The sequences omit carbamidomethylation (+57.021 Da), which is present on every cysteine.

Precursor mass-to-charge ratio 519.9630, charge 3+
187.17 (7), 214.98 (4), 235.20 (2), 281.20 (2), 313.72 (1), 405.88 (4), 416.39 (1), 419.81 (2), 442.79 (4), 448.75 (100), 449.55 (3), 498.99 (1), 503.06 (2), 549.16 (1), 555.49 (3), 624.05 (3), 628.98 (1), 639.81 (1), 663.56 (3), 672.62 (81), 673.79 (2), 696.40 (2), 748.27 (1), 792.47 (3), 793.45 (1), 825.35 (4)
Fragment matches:
187.17 a2
214.98 b2
405.88 y8++
448.75 y13+++
555.49 y11++
624.05 y12++
663.56 y13-H2O++
672.62 y13++
792.47 y8-H2O
793.45 y8-H2O iso1
Candidate peptides:
1. TIPHLADAIHAAVTK (90%)
Elemental formula: C70H116N20O20
Calculated monoisotopic mass: 1556.8675 Da
Precursor mass error: -0.2 ppm
Bond coverage: 4 of 14
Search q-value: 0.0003
From protein: Aspartate aminotransferase, cytoplasmic (Os01g0760600, P37833)
Neutral mass: 1556.867 Da

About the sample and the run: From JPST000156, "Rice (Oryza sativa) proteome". Taxon: Oryza sativa. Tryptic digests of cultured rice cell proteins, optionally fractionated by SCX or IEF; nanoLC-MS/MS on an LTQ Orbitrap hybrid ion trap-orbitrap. Conditions of this sample: material: undifferentiated cultured cells; extract: tryptic digest. Proteins were proteolysed with trypsin. Source instrument: LTQ Orbitrap. The fragment scans are low resolution (about ±0.5 m/z).